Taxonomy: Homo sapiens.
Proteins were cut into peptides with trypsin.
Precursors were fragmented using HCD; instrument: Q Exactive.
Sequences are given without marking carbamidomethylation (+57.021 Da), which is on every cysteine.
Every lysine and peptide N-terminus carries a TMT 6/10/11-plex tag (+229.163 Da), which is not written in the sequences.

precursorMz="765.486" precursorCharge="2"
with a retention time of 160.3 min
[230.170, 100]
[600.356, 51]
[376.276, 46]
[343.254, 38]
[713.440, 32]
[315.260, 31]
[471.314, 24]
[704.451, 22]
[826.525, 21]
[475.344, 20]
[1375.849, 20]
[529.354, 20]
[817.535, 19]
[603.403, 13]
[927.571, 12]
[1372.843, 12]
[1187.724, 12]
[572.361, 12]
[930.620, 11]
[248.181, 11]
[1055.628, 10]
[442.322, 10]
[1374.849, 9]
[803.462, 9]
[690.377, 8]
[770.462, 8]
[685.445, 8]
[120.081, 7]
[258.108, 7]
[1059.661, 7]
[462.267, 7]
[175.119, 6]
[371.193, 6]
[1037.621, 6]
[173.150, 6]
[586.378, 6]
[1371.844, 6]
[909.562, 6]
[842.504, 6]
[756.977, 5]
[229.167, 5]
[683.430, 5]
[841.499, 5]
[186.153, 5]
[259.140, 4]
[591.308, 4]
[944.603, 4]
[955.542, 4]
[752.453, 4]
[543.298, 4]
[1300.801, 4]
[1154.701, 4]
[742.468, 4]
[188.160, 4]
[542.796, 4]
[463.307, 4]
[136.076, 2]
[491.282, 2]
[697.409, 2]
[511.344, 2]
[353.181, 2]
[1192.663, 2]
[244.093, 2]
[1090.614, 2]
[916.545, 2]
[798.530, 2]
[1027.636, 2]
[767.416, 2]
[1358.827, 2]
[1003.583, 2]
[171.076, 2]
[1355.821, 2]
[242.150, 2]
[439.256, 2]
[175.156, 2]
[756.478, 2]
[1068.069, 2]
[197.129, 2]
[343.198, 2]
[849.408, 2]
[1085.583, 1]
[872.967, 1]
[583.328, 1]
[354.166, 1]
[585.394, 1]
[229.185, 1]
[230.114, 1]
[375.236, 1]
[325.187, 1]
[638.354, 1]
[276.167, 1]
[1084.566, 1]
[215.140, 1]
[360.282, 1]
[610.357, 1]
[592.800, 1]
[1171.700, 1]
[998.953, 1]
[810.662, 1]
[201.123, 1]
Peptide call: IQEILTQVK (prob. 99%)
Modified residues: only the fixed ones; Chemical formula: C64[13C]8H126N14[15N]2O19; Bonds covered: 8 of 8; Protein match: Insulin-like growth factor 2 mRNA-binding protein 3 (IGF2BP3, O00425)
Peaks accounted for: 230.170 (whole tag) | 600.356 (b3) | 376.276 (y1) | 343.254 (b1) | 713.440 (b4) | 315.260 (a1) | 471.314 (b2) | 704.451 (y4) | 826.525 (b5) | 475.344 (y2) | 817.535 (y5) | 603.403 (y3) | 927.571 (b6) | 1187.724 (y8) | 572.361 (a3) | 930.620 (y6) | 1055.628 (b7) | 685.445 (a4) | 258.108 (int(QE)) | 1059.661 (y7) | 371.193 (int(QEI)) | 1037.621 (b7-H2O) | 586.378 (y3-NH3) | 909.562 (b6-H2O) | 756.977 (precursor-NH3++) | 1154.701 (b8) | 353.181 (int(QEI-H2O)) | 798.530 (a5) | 1027.636 (a7) | 756.478 (precursor-H2O++) | 197.129 (int(LT-H2O)) | 343.198 (int(LTQ)) | 583.328 (b3-NH3) | 585.394 (y3-H2O) | 230.114 (int(TQ)) | 325.187 (int(LTQ-H2O)) | 215.140 (int(LT))